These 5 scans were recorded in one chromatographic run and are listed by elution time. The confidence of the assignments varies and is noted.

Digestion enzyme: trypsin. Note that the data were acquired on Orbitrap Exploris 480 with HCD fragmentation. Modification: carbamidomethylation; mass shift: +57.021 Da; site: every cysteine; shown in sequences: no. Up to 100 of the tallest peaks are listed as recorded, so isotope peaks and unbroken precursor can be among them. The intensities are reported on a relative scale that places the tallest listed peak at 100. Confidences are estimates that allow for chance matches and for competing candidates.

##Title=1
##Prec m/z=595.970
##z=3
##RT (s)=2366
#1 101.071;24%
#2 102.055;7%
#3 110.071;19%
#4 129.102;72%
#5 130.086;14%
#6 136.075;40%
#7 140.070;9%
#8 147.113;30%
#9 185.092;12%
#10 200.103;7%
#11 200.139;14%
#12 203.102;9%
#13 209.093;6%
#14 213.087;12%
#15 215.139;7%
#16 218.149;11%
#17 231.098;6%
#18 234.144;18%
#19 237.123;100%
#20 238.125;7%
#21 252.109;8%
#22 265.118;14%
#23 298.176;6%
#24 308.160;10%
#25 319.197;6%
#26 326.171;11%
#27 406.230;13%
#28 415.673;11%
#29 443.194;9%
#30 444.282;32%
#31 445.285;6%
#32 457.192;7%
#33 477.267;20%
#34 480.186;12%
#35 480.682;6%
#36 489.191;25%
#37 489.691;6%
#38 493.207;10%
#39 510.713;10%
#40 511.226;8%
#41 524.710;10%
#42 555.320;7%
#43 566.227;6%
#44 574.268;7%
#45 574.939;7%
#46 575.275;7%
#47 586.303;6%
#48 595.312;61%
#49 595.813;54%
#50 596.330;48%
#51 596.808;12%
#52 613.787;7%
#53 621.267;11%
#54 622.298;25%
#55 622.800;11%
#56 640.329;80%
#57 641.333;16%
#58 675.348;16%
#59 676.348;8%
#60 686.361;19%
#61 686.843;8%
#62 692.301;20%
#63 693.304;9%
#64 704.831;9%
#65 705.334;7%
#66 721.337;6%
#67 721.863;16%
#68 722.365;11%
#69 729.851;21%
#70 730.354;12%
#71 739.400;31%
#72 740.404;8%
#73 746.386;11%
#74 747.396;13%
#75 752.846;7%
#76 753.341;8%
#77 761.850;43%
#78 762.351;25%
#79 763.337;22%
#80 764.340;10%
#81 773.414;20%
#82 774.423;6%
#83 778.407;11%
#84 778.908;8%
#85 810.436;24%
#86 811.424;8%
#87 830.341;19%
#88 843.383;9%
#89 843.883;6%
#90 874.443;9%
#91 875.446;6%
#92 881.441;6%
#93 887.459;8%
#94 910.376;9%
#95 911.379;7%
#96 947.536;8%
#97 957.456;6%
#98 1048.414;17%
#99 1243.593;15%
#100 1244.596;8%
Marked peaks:
* 147.113 = y1
* 234.144 = y2
* 444.282 = y4
* 773.414 = y7
* 887.459 = y8
* 1243.593 = y12
* 622.298 = y12 2+
* 721.863 = y14 2+
* 778.407 = y15 2+
* 231.098 = b2
* 129.102 = y1-H2O
* 130.086 = y1-NH3
* 613.787 = y12-NH3 2+
* 213.087 = b2-H2O
* 326.171 = b3-H2O
* 881.441 = b9-H2O
* 102.055 = a1
* 203.102 = a2
* 101.071 = imm Q
* 445.285 = y4 M+1
* 622.800 = y12 2+ M+1
* 722.365 = y14 2+ M+1
* 774.423 = y7 M+1
* 778.908 = y15 2+ M+1
* 1244.596 = y12 M+1
Plausible peptides: {"ETIAKPSGN[Deamidated]NSNQPLSK": 0.90, "ETIAKPSGNN[Deamidated]SNQPLSK": 0.05}
Same sequence; the site is what is uncertain.
Modifications: deamidation on N9
Calculated monoisotopic mass: 1784.8905 Da
Share of listed intensity explained: 25%
Species: Bacteroides intestinalis

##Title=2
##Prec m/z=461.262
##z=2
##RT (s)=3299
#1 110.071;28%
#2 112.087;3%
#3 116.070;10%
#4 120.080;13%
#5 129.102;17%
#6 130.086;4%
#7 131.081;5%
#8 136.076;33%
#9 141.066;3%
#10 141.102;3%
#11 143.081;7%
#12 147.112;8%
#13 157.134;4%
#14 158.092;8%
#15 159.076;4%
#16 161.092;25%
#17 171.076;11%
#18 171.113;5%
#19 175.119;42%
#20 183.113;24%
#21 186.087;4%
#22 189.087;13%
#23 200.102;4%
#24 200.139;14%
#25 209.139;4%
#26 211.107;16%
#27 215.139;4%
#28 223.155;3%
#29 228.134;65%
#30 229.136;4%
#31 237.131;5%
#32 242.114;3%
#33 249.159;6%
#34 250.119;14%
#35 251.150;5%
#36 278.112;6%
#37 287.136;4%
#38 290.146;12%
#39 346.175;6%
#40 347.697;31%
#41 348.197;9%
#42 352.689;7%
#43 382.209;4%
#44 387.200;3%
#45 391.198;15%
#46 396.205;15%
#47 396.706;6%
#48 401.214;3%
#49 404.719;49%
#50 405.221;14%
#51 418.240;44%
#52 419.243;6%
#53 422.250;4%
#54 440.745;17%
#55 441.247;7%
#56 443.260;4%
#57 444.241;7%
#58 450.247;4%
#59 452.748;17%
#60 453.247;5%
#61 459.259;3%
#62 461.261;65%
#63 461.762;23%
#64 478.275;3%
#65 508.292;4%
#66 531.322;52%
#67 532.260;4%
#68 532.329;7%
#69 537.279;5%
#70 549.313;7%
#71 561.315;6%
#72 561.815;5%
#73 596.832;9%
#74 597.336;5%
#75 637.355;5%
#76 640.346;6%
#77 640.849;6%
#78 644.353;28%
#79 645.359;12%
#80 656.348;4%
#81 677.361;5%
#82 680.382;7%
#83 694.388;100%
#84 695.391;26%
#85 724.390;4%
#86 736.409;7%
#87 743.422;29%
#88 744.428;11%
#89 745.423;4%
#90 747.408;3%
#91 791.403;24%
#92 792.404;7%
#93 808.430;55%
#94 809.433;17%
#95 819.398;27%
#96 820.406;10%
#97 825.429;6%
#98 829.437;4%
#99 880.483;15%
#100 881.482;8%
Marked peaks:
* 175.119 = y1
* 290.146 = y2
* 418.240 = y3
* 531.322 = y4
* 694.388 = y5
* 347.697 = y5 2+
* 808.430 = y6
* 404.719 = y6 2+
* 228.134 = b2
* 391.198 = b3
* 747.408 = b6
* 158.092 = y1-NH3
* 401.214 = y3-NH3
* 677.361 = y5-NH3
* 791.403 = y6-NH3
* 396.205 = y6-NH3 2+
* 211.107 = b2-NH3
* 200.139 = a2
* 452.748 = precursor-NH3 2+
* 461.261 = precursor 2+
* 250.119 = internal NY-CO
* 278.112 = internal NY
* 112.087 = imm R-NH3
* 136.076 = imm Y
* 229.136 = b2 M+1
* 348.197 = y5 2+ M+1
* 396.706 = y6-NH3 2+ M+1
* 405.221 = y6 2+ M+1
* 419.243 = y3 M+1
* 453.247 = precursor-NH3 2+ M+1
* 461.762 = precursor 2+ M+1
* 532.329 = y4 M+1
* 695.391 = y5 M+1
* 792.404 = y6-NH3 M+1
* 809.433 = y6 M+1
Plausible peptides: {"LNYLKDR": 0.99}
Modifications: none
Calculated monoisotopic mass: 920.5080 Da
Share of listed intensity explained: 61%
Species: Bacteroides intestinalis

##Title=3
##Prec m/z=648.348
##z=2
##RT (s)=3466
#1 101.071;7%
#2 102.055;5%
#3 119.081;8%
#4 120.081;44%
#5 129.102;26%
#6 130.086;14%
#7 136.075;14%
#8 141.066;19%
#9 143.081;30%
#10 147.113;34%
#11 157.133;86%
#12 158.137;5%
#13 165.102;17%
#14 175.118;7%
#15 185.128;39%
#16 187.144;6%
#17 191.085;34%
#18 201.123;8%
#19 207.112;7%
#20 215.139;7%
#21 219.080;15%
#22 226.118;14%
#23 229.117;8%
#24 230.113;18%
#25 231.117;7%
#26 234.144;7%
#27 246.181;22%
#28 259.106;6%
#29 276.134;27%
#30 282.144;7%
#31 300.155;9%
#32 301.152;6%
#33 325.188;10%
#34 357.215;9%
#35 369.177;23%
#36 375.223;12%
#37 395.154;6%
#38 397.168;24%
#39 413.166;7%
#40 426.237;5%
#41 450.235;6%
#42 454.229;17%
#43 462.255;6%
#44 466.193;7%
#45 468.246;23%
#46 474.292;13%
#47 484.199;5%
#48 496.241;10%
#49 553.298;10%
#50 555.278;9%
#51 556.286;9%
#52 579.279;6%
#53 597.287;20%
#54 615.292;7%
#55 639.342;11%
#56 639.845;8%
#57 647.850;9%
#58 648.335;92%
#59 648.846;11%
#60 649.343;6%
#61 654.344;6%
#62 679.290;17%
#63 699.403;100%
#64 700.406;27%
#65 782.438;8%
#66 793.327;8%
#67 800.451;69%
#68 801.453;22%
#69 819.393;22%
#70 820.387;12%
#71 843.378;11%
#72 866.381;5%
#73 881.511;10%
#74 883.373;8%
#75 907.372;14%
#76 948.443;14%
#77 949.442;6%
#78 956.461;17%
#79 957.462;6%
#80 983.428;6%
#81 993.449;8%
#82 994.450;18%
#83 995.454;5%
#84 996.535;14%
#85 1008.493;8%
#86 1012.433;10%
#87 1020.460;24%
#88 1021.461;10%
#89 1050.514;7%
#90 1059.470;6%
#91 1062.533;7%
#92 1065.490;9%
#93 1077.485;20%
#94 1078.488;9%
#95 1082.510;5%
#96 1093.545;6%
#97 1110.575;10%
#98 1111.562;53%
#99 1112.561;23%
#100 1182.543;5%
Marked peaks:
* 147.113 = y1
* 246.181 = y2
* 375.223 = y3
* 474.292 = y4
* 699.403 = y6
* 800.451 = y7
* 996.535 = y9
* 1111.562 = y10
* 556.286 = y10 2+
* 185.128 = b2
* 300.155 = b3
* 397.168 = b4
* 496.241 = b5
* 597.287 = b6
* 1050.514 = b10
* 129.102 = y1-H2O
* 130.086 = y1-NH3
* 357.215 = y3-H2O
* 782.438 = y7-H2O
* 881.511 = y8-H2O
* 1093.545 = y10-H2O
* 282.144 = b3-H2O
* 579.279 = b6-H2O
* 157.133 = a2
* 369.177 = a4
* 468.246 = a5
* 639.342 = precursor-H2O 2+
* 201.123 = internal VT
* 226.118 = internal PQ
* 229.117 = internal LD
* 325.188 = internal PQV
* 413.166 = internal DN[Ammonia-loss]VT
* 426.237 = internal VTPQ
* 454.229 = internal PQVE
* 553.298 = internal PQVEV
* 101.071 = imm Q
* 102.055 = imm E
* 158.137 = a2 M+1
* 639.845 = precursor-H2O 2+ M+1
* 700.406 = y6 M+1
* 801.453 = y7 M+1
* 1112.561 = y10 M+1
Plausible peptides: {"ALDN[Ammonia-loss]VTPQVEVK": 0.90}
Modifications: ammonia loss on N4
Calculated monoisotopic mass: 1294.6769 Da
Share of listed intensity explained: 53%

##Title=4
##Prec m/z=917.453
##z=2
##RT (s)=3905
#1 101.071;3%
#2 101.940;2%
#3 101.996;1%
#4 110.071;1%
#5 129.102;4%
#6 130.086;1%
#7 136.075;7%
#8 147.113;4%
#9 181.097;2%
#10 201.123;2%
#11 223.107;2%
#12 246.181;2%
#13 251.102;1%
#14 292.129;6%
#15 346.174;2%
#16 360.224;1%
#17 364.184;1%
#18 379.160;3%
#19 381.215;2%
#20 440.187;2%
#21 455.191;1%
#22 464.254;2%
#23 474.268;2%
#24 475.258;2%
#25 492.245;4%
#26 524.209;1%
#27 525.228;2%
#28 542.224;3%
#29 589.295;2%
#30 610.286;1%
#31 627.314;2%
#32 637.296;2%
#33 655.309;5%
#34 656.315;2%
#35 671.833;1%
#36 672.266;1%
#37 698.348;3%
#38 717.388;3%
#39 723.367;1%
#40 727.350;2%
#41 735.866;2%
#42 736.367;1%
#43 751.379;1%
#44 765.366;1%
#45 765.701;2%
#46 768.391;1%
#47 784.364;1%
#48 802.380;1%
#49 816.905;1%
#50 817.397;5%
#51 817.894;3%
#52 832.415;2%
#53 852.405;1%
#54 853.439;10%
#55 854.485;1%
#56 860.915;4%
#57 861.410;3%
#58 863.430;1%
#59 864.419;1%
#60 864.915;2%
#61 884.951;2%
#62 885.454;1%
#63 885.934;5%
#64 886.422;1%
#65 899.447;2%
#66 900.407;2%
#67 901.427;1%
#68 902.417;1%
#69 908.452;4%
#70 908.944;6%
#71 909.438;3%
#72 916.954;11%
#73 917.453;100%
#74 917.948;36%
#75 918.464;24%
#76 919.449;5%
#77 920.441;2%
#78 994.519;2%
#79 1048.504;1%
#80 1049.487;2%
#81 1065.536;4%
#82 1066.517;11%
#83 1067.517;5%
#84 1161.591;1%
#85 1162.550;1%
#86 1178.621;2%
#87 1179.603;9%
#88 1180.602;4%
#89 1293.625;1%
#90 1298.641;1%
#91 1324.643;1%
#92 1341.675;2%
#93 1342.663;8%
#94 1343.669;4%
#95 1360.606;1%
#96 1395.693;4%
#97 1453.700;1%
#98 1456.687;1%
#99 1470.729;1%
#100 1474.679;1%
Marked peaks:
* 147.113 = y1
* 246.181 = y2
* 360.224 = y3
* 474.268 = y4
* 589.295 = y5
* 717.388 = y6
* 832.415 = y7
* 919.449 = y8
* 1066.517 = y9
* 1179.603 = y10
* 1342.663 = y11
* 671.833 = y11 2+
* 1470.729 = y12
* 735.866 = y12 2+
* 817.397 = y13 2+
* 860.915 = y14 2+
* 201.123 = b2
* 364.184 = b3
* 492.245 = b4
* 655.309 = b5
* 768.391 = b6
* 1474.679 = b12
* 129.102 = y1-H2O
* 130.086 = y1-NH3
* 902.417 = y8-NH3
* 1048.504 = y9-H2O
* 1049.487 = y9-NH3
* 1161.591 = y10-H2O
* 1324.643 = y11-H2O
* 1453.700 = y12-NH3
* 727.350 = y12-NH3 2+
* 852.405 = y14-NH3 2+
* 346.174 = b3-H2O
* 637.296 = b5-H2O
* 1456.687 = b12-H2O
* 627.314 = a5
* 908.452 = precursor-H2O 2+
* 908.944 = precursor-NH3 2+
* 917.453 = precursor 2+
* 223.107 = internal SY-CO
* 251.102 = internal SY
* 292.129 = internal YQ
* 379.160 = internal SYQ
* 455.191 = internal YQY
* 542.224 = internal SYQY
* 101.071 = imm Q
* 136.075 = imm Y
* 656.315 = b5 M+1
* 736.367 = y12 2+ M+1
* 817.894 = y13 2+ M+1
* 861.410 = y14 2+ M+1
* 909.438 = precursor-NH3 2+ M+1
* 917.948 = precursor 2+ M+1
* 1067.517 = y9 M+1
* 1180.602 = y10 M+1
* 1343.669 = y11 M+1
Plausible peptides: {"ISYQYIFSDKN[Deamidated]NNVK": 0.70, "ISYQYIFSDKNN[Deamidated]NVK": 0.30}
Same sequence; the site is what is uncertain.

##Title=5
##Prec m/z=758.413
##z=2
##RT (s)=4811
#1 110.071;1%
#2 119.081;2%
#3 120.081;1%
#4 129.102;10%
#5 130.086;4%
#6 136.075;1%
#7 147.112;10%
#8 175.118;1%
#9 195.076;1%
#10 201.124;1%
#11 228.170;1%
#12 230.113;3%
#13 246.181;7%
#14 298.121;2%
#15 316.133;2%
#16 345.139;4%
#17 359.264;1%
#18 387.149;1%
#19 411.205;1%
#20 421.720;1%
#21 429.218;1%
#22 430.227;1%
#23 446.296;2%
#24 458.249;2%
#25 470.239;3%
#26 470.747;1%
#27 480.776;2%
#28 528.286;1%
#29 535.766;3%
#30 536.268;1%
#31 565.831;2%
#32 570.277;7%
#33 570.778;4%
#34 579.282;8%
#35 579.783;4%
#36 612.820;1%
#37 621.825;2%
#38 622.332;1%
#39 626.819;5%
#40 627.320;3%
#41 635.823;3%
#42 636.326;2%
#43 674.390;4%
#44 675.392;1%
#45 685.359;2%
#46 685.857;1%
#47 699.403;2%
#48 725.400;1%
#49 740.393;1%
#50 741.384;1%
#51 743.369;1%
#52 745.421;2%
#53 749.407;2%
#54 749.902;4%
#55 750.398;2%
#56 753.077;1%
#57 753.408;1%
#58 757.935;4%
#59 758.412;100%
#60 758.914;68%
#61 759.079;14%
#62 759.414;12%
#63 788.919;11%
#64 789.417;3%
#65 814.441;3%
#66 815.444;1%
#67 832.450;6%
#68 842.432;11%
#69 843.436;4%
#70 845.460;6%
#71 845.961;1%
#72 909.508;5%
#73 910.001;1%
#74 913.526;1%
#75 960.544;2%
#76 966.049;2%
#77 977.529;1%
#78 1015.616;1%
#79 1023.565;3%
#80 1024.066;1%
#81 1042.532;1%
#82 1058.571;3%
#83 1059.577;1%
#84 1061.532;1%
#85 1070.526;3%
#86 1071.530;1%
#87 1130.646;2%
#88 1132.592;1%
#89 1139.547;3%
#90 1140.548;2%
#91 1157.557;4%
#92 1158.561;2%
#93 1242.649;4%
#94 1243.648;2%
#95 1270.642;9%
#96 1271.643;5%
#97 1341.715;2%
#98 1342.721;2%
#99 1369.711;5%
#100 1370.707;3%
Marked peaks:
* 147.112 = y1
* 246.181 = y2
* 359.264 = y3
* 446.296 = y4
* 674.390 = y6
* 1058.571 = y10
* 458.249 = b4
* 743.369 = b7
* 842.432 = b8
* 421.720 = b8 2+
* 1070.526 = b10
* 535.766 = b10 2+
* 1157.557 = b11
* 579.282 = b11 2+
* 1270.642 = b12
* 635.823 = b12 2+
* 1369.711 = b13
* 685.359 = b13 2+
* 129.102 = y1-H2O
* 130.086 = y1-NH3
* 228.170 = y2-H2O
* 1139.547 = b11-H2O
* 570.277 = b11-H2O 2+
* 626.819 = b12-H2O 2+
* 814.441 = a8
* 1042.532 = a10
* 1242.649 = a12
* 1341.715 = a13
* 749.407 = precursor-H2O 2+
* 749.902 = precursor-NH3 2+
* 758.412 = precursor 2+
* 201.124 = internal SL
* 298.121 = internal PMS-H2O
* 316.133 = internal PMS
* 429.218 = internal PMSL
* 528.286 = internal PMSLV
* 120.081 = imm F
* 536.268 = b10 2+ M+1
* 570.778 = b11-H2O 2+ M+1
* 579.783 = b11 2+ M+1
* 627.320 = b12-H2O 2+ M+1
* 636.326 = b12 2+ M+1
* 675.392 = y6 M+1
* 685.857 = b13 2+ M+1
* 750.398 = precursor-NH3 2+ M+1
* 758.914 = precursor 2+ M+1
* 759.414 = precursor 2+ M+2
* 815.444 = a8 M+1
* 843.436 = b8 M+1
* 1059.577 = y10 M+1
* 1071.530 = b10 M+1
* 1140.548 = b11-H2O M+1
* 1158.561 = b11 M+1
* 1243.648 = a12 M+1
* 1271.643 = b12 M+1
* 1342.721 = a13 M+1
* 1370.707 = b13 M+1
Plausible peptides: {"PGFRPGMVPMSLVK": 0.99}
Modifications: none
Calculated monoisotopic mass: 1514.8102 Da
Share of listed intensity explained: 78%